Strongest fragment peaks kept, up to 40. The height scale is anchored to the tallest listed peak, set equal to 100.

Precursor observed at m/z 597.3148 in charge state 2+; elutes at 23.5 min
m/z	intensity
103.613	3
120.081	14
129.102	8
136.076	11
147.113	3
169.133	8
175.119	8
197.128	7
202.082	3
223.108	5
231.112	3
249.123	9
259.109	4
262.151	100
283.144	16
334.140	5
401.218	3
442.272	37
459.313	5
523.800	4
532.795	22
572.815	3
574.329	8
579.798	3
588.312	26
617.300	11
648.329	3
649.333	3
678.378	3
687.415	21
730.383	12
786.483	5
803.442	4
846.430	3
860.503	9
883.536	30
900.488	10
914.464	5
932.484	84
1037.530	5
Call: EFGLLTRDSR, 0.90
Modifications: none; Elemental formula: C51H84N16O17; Share of listed intensity explained: 60%; Bond coverage: 4 of 9; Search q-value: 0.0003; From protein: Small ribosomal subunit protein uS9 (rpsI, B2URH5); Residues: 101-110; Organism: Akkermansia muciniphila; Neutral mass: 1192.615 Da; Order taken from the database: F2-G3, L4-D8
Explained peaks: 262.15 -> y2, 932.48 -> b8, 588.31 -> precursor-H2O++, 532.80 -> y9++, 120.08 -> Imm-F, 730.38 -> y6-NH3, 617.30 -> y5-NH3, 900.49 -> y8-NH3, 249.12 -> a2, 860.50 -> y7, 175.12 -> y1, 334.14 -> b3, 259.11 -> b2-H2O
Apparently also in the isolation window: FYPVIDGKVR, charge 2, m/z 597.34; its peaks: 574.33 -> y5, 687.42 -> y6, 786.48 -> y7, 883.54 -> y8

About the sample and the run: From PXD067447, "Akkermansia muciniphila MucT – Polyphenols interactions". Source organism: Akkermansia muciniphila ATCC BAA-835. Digestion: trypsin. Run on Orbitrap Exploris 480, fragmented with HCD.